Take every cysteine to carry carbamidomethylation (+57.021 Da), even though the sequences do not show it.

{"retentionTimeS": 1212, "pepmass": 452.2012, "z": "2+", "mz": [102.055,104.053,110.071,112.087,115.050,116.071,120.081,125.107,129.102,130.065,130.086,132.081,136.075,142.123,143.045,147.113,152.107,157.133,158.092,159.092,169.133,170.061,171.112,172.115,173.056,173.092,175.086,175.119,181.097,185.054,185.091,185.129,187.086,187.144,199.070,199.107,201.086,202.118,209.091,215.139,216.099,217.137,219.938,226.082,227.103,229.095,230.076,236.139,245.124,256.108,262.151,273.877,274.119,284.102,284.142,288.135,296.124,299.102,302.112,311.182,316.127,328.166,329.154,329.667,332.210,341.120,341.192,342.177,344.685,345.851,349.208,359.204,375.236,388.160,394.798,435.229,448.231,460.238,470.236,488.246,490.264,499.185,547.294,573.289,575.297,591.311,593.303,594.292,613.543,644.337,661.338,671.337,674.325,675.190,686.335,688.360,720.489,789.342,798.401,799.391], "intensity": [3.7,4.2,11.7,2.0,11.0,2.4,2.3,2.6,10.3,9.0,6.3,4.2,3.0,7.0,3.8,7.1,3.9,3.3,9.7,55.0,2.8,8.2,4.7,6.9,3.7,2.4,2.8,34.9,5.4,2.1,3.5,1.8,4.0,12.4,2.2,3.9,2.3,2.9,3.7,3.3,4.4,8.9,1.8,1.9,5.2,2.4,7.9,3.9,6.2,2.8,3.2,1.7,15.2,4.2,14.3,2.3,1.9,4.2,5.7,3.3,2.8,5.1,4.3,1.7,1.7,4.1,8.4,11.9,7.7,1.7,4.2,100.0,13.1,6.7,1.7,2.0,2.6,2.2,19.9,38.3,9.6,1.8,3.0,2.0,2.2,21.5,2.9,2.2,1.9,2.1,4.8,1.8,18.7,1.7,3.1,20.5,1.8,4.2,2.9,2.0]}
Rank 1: GGDWEPSR
Confidence: firm, 99%
Chemical formula: C38H54N12O14 | Theoretical neutral mass: 902.3882 Da | Cleavages seen: 6 of 7 | Order not shown by the fragments: none
Annotation:
359.204: y3
159.092: immonium W
488.246: y4
175.119: y1
470.236: y4-H2O
674.325: y5
274.119: internal DW-CO
342.177: y3-NH3
115.050: b2
158.092: y1-NH3
341.192: y3-H2O
230.076: b3
245.124: y2-NH3
302.112: internal DW
227.103: internal EP
329.154: y5-NH3^2
199.107: internal EP-CO
102.055: immonium E
173.056: internal GD
209.091: internal EP-H2O
185.091: internal PS
262.151: y2
316.127: internal WE
288.135: internal WE-CO
112.087: immonium R-NH3

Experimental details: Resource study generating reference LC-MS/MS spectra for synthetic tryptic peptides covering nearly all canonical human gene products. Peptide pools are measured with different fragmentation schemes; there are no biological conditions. Sample conditions: run type: standard. Precursor fragmentation: HCD. The sample consists of synthetic peptides.